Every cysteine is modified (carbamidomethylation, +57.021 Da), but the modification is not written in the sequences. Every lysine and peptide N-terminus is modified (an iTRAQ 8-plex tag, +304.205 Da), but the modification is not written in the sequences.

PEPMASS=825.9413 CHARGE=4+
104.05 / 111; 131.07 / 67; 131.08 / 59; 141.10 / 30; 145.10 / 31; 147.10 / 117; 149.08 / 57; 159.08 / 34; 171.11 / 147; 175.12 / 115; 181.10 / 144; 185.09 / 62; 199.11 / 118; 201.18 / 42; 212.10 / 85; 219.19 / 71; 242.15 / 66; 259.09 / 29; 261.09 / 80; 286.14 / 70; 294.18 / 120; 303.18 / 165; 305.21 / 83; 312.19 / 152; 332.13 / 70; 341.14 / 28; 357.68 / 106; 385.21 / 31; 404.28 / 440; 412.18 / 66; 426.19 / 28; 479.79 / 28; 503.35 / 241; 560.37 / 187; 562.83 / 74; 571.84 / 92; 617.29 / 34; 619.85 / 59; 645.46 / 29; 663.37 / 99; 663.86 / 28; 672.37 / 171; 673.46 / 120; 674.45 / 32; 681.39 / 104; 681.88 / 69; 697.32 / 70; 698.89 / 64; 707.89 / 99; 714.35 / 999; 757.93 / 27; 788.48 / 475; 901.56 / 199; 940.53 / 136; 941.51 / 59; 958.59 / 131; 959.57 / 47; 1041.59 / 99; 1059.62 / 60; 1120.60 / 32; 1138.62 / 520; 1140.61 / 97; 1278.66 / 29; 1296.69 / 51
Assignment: VVGIDLGTTNSAVAAMEAGTPTIIPNAEGAR
Estimated confidence: 99%
Chemical formula: C134[13C]7H238N39[15N]O48S
Calculated monoisotopic mass: 3299.7338 Da
Error: +0.7 ppm
Cleavages seen: 16 of 30
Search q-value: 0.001
Measured neutral mass: 3299.736 Da
Order not shown by the fragments: T9-A18, G19-T20, N26-E28, G29-A30
Annotation: {"104.05": "Imm-M", "131.08": "int(GT-28)", "159.08": "int(GT)", "171.11": "int(GI)", "175.12": "y1", "181.10": "int(TP-18)", "199.11": "int(TP)", "212.10": "int(PN)", "242.15": "int(AVA)", "261.09": "int(ME)", "286.14": "int(GID)", "294.18": "int(PTI-18)", "303.18": "y3", "312.19": "int(PTI)", "332.13": "int(AME)", "357.68": "y7^2", "385.21": "int(VGID)", "404.28": "b1", "412.18": "int(PNAE)", "503.35": "b2", "560.37": "b3", "617.29": "y6", "645.46": "a4", "673.46": "b4", "697.32": "y7-17", "714.35": "y7", "788.48": "b5", "901.56": "b6", "940.53": "y9", "958.59": "b7", "1041.59": "y10", "1059.62": "b8", "1120.60": "y11-18", "1138.62": "y11", "1278.66": "y13-18", "1296.69": "y13"}

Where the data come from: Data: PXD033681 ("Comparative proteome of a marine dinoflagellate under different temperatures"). Sample source (organism): Prorocentrum donghaiense. Trizol protein extraction, reduction/alkylation, trypsin digestion, C18 desalting, iTRAQ 8-plex labelling, high-pH reversed-phase fractionation, nano-LC-MS/MS on a Q Exactive. Experimental condition: material: cells; medium: K medium in filtered seawater (30 psu); itraq mix: 19, 22, 25 and 28 °C, two biological replicates each. Proteins were proteolysed with trypsin. Run on Q Exactive, fragmented with HCD.